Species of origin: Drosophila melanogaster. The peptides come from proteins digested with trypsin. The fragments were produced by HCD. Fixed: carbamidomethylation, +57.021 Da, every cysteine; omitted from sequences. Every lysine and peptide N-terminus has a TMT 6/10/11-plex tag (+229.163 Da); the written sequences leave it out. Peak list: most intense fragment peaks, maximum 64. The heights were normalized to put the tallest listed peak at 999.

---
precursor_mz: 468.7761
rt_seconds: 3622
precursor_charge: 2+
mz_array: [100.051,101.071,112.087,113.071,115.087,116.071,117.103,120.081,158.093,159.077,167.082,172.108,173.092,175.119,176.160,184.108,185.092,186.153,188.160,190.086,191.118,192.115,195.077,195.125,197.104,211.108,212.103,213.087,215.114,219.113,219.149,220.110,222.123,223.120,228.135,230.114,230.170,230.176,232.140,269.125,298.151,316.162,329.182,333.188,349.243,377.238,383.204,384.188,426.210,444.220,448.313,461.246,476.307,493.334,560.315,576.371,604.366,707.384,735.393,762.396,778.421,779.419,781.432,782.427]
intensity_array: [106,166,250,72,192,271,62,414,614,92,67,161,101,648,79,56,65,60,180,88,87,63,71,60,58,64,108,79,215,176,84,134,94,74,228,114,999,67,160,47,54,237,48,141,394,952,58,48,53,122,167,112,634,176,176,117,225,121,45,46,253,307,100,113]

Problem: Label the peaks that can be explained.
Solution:
m/z 175.119: y1 +R
m/z 232.140: y2 +G
m/z 333.188: y3 +T
m/z 461.246: y5 +GA
m/z 560.315: y6 +V
m/z 377.238: b1 +F
m/z 476.307: b2 +V
m/z 604.366: b4 +GA
m/z 158.093: y1-NH3
m/z 215.114: y2-NH3
m/z 316.162: y3-NH3
m/z 444.220: y5-NH3
m/z 222.123: y5-H2O++
m/z 349.243: a1
m/z 448.313: a2
m/z 576.371: a4
m/z 159.077: internal-TG
m/z 173.092: internal-AT
m/z 212.103: internal-GAT-H2O
m/z 228.135: internal-VGA
m/z 230.114: internal-GAT
m/z 329.182: internal-VGAT
m/z 112.087: immonium R-NH3
m/z 120.081: immonium F
m/z 230.170: intact tag

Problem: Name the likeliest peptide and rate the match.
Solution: FVGATGR 0.95

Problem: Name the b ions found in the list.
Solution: b1, b2 and b4.

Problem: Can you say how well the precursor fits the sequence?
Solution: The m/z should be 468.7769 in theory, so the error is -1.6 ppm.